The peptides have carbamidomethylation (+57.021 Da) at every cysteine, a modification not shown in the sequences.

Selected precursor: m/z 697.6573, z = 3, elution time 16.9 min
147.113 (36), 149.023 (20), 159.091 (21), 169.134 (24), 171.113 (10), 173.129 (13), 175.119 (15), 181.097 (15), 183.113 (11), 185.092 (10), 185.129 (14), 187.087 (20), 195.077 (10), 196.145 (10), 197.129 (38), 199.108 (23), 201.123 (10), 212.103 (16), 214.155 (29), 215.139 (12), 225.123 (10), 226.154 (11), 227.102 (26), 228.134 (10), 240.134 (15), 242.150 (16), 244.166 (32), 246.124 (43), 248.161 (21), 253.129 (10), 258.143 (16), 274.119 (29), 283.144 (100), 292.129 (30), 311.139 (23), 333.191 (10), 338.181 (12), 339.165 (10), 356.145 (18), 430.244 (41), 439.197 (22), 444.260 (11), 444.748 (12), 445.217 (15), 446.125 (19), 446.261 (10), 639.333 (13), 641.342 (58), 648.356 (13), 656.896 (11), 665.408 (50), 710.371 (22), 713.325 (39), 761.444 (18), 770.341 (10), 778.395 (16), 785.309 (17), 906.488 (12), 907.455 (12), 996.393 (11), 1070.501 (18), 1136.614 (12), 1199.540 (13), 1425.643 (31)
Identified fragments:
147.113 y1
333.191 y2
430.244 y3
641.342 y5
778.395 y6
1070.501 y8
1199.540 y9
1425.643 y11
713.325 y11²⁺
770.341 y12²⁺
311.139 b2
439.197 b3
445.217 y7-H2O²⁺
283.144 a2
356.145 internal-PEE
785.309 internal-PEEYEH
159.091 imm(W)
Best hit: FYQINPEEYEHPNPWK - 99%
Chemical formula: C99H131N23O28
Bond coverage: 11 of 15
Source protein: F-box only protein 11 (FBXO11, Q86XK2)
Location: 218-233
Neutral mass: 2089.950 Da
Residues whose order the peaks leave open: F1-Y2, P6-E7, Y9-E10, P12-N13

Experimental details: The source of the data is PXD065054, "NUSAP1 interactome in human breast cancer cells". The sample under study is from Homo sapiens. Experimental condition: strain: MDA-MB-231; material: cell lysate; genotype: stable Flag-NUSAP1 expression; health: triple-negative breast cancer; treatment: MG132; dose: 10 µM; time: 6 h; extract: anti-Flag immunoprecipitation. Proteolysis was carried out with trypsin. The instrument was Q Exactive HF, and the fragmentation method was HCD.